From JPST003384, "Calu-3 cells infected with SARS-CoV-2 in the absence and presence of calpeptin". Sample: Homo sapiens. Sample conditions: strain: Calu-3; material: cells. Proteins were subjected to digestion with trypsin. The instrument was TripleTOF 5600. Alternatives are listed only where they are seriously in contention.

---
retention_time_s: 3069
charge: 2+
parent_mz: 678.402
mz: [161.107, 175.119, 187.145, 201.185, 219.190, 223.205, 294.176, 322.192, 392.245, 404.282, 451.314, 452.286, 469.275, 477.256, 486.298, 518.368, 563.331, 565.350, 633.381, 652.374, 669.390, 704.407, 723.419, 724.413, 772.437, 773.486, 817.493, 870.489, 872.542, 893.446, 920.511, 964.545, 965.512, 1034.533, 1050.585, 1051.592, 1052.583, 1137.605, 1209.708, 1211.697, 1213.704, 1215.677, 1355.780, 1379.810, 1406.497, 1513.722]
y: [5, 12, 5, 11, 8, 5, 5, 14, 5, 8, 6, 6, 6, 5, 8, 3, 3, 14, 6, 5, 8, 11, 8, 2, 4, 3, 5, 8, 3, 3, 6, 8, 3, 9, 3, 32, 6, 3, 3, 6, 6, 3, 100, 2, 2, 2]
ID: (itraq8)-SFLAFPTLR (99%)
PTMs: an iTRAQ 8-plex tag on the N-terminus | Calculated mass: 1354.7916 Da | Share of listed intensity explained: 20% | Backbone bonds with an ion: 6 of 8 | Measured neutral mass: 1354.789 Da
Peak annotations:
* 175.119 = y1
* 486.298 = y4
* 633.381 = y5
* 704.407 = y6
* 817.493 = y7
* 964.545 = y8
* 392.245 = b1
* 870.489 = b5
* 469.275 = y4-NH3
* 1050.585 = b7-H2O
* 669.390 = prec-H2O^2+